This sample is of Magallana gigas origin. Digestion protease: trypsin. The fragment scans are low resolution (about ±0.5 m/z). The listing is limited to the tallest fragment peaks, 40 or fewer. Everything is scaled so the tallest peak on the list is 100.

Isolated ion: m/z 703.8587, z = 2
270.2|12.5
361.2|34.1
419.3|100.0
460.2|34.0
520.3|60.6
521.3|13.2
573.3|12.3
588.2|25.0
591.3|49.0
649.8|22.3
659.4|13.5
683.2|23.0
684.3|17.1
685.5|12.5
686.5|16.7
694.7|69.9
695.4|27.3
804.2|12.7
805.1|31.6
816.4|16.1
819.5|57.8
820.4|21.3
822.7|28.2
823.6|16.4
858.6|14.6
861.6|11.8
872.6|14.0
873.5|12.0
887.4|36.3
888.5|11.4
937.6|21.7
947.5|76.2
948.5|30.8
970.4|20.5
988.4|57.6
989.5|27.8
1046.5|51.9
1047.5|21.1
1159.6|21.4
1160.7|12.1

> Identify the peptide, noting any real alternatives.
SC(+57.02)IVQIDATPFR
Est. probability: 0.99

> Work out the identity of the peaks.
b3 361.2 | y3 419.3 | b4 460.2 | y4 520.3 | y4 M+1 521.3 | y5-18 573.3 | b5 588.2 | y5 591.3 | precursor-18^2+ 694.7 | b7 816.4 | y7 819.5 | y7 M+1 820.4 | b8 887.4 | b8 M+1 888.5 | y8 947.5 | y8 M+1 948.5 | b9-18 970.4 | b9 988.4 | b9 M+1 989.5 | y9 1046.5 | y9 M+1 1047.5 | y10 1159.6 | y10 M+1 1160.7